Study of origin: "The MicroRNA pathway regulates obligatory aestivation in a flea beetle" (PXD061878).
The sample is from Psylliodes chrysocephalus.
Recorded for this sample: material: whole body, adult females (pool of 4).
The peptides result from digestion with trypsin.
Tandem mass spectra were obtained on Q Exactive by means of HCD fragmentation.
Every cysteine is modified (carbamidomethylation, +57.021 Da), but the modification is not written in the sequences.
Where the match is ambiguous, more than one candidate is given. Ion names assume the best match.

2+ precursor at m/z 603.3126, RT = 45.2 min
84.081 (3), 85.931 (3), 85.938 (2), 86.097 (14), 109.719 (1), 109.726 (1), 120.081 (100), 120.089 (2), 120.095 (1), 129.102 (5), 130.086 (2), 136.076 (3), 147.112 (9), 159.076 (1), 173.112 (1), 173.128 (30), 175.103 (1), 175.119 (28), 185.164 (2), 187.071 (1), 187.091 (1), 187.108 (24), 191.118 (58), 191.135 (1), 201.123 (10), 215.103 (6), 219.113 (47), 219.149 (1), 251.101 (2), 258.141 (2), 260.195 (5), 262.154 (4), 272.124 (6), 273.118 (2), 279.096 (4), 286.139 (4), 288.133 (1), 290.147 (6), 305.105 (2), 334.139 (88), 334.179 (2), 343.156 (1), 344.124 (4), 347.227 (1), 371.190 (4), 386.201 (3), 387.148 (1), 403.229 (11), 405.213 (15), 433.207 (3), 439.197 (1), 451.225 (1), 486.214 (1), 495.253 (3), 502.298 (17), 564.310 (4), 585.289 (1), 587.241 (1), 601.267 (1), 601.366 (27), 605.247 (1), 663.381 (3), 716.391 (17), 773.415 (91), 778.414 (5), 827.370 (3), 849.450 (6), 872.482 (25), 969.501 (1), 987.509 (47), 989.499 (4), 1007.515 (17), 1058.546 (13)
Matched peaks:
immonium L/I	86.10
immonium F	120.08
internal AD-CO	159.08
y1	175.12
internal AD	187.07
internal DV-CO	187.11
a2	191.12
internal DV	215.10
b2	219.11
internal DVG	272.12
y2-NH3	273.12
internal ADV	286.14
y2	290.15
b3	334.14
internal VGDV	371.19
y3-NH3	386.20
internal DVGD	387.15
y3	403.23
a4	405.21
b4	433.21
y4	502.30
b6-H2O	587.24
y5	601.37
y6	716.39
y7	773.42
y8	872.48
y9-H2O	969.50
y9	987.51
y10	1058.55
Top candidate: FADVGDVVIDR
ID confidence: 0.99
Modifications: none
Calculated mass: 1204.6088 Da
Explained intensity: 81%
Cleavages seen: 10 of 10
From protein: Calcium-transporting ATPase (PSYICH_LOCUS15424, A0A9P0DBF1)
Position in protein: 990-1000
Organism: Psylliodes chrysocephalus